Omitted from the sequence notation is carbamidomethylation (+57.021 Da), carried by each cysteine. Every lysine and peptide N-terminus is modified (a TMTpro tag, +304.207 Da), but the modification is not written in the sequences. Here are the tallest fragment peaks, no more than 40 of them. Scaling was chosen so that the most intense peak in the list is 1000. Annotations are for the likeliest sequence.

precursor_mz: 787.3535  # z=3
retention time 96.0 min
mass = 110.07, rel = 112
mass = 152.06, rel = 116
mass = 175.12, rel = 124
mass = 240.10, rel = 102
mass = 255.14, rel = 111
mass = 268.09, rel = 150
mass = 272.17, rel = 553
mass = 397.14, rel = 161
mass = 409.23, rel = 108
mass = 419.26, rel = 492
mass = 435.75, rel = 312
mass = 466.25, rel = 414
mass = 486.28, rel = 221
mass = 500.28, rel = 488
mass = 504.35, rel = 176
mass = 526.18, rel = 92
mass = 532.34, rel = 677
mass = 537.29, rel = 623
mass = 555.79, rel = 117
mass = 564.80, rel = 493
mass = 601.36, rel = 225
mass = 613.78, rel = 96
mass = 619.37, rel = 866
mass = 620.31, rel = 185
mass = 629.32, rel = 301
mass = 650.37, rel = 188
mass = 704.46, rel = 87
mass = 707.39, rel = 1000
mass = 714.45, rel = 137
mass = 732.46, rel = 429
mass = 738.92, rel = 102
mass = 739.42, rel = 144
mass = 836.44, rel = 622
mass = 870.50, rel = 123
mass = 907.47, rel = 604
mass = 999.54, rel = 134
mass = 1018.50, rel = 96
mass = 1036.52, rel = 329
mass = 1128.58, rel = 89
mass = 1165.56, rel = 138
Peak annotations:
mz,ion
175.12,y1
272.17,y2
409.23,y3
466.25,y4
537.29,y5
650.37,y6
707.39,y7
836.44,y8
907.47,y9
1036.52,y10
1165.56,y11
419.26,b1
532.34,b2
619.37,b3
732.46,b4
255.14,y2-NH3
1018.50,y10-H2O
601.36,b3-H2O
714.45,b4-H2O
504.35,a2
704.46,a4
110.07,Imm-H
Suggested sequence: NISLS(ph)S(ph)EEEAEGLAGHPR [almost certain, 99%]
Modified residues: phosphorylation on S5 and phosphorylation on S6; Chemical formula: C86[13C]7H153N25[15N]2O40P2; Intensity explained: 70%; Backbone bonds with an ion: 15 of 17; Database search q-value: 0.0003; Species: Mus musculus; Neutral mass: 2359.039 Da

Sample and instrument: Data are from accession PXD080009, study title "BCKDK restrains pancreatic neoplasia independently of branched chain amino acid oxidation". Organism of origin: Mus musculus. Mouse pancreas tissue from a KRAS G12D PanIN model was analysed to study the role of BCKDK and BCKDH complex loss in pancreatic neoplasia. Phosphopeptides were enriched and quantified with TMT 16-plex labelling. Enzymatic digestion was performed using trypsin. The measurements used Orbitrap Fusion Lumos as the mass spectrometer and HCD for fragmentation.